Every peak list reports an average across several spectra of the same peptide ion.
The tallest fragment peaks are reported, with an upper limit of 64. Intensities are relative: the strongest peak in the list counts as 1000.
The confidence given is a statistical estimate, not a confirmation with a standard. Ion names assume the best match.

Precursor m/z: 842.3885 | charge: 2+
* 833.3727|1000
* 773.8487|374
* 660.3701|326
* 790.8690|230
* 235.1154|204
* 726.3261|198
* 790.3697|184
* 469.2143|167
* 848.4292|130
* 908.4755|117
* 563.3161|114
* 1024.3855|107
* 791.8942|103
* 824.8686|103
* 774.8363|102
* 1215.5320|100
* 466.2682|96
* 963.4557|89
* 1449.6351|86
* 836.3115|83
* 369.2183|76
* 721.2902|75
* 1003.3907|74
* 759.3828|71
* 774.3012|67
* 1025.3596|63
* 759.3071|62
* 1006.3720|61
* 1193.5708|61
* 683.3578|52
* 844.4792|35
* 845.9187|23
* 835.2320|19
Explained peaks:
| m/z | ion |
|---|---|
| 235.12 | b2+ |
| 369.22 | y3+ |
| 466.27 | y4+ |
| 469.21 | b4+ |
| 563.32 | y5+ |
| 660.37 | y6+ |
| 721.29 | b6+ |
| 773.85 | y14++ |
| 833.37 | p-H2O++ |
| 836.31 | b7+ |
| 848.43 | y8+ |
| 963.46 | y9+ |
| 1006.37 | b9-H2O+ |
| 1024.39 | b9+ |
| 1215.53 | y11+ |
| 1449.64 | y13+ |
ID: HPSFHDDGMPPPPPR
Reliability: near certain
Elemental formula: C75H106N22O21S
Monoisotopic mass: 1682.7624 Da
Intensity explained: 66%
Backbone bonds with an ion: 9 of 14
Order not fixed by the main ion series: S3-F4, H5-D6, G8-M9, P13-R15

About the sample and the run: Biological source: Zea mays. Which fragmentation method? CID.